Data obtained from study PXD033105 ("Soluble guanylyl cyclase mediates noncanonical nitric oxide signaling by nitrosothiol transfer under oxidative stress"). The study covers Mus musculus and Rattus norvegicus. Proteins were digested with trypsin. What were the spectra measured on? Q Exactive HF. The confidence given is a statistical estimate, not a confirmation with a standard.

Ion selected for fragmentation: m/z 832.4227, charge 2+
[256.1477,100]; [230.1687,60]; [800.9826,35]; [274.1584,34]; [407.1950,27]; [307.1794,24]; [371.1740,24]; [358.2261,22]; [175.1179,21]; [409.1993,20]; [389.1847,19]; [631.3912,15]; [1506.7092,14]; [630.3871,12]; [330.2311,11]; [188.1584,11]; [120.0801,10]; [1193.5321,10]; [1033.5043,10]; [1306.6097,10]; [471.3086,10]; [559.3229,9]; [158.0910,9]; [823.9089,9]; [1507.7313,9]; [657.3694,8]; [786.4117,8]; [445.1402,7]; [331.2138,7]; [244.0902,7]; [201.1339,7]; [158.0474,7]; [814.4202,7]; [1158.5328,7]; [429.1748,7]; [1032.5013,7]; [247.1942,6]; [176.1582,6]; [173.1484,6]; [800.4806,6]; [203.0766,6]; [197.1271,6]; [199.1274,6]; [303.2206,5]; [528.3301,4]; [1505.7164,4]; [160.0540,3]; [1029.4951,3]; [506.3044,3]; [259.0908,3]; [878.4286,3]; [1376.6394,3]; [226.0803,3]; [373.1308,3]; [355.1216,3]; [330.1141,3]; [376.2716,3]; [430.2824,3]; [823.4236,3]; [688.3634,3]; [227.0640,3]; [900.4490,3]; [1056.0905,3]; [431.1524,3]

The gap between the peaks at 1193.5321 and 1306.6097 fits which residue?
gap=113.0776; residue=leucine or isoleucine (L/I); residue mass=113.0841

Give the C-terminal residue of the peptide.
Arginine [R].

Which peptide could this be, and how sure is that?
[+229.1629]-QLGEENEEFALR
Confidence: 99%

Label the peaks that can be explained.
y1 (175.1179), y4 (506.3044), y7 (878.4286), y10 (1193.5321), y11 (1306.6097), b1 (358.2261), b2 (471.3086), b3 (528.3301), b4 (657.3694), b5 (786.4117), b6 (900.4490), b7 (1029.4951), b8 (1158.5328), b10 (1376.6394), y1-NH3 (158.0910), a1 (330.2311), precursor-NH3 2+ (823.9089), internal-EEN-H2O (355.1216), internal-EEN (373.1308), imm F (120.0801), tag ion (230.1687)

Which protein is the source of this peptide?
Lipid droplet-regulating VLDL assembly factor AUP1 (Aup1, A1L134, Rattus norvegicus), residues 232 to 243; number of other genes with the same peptide: 1.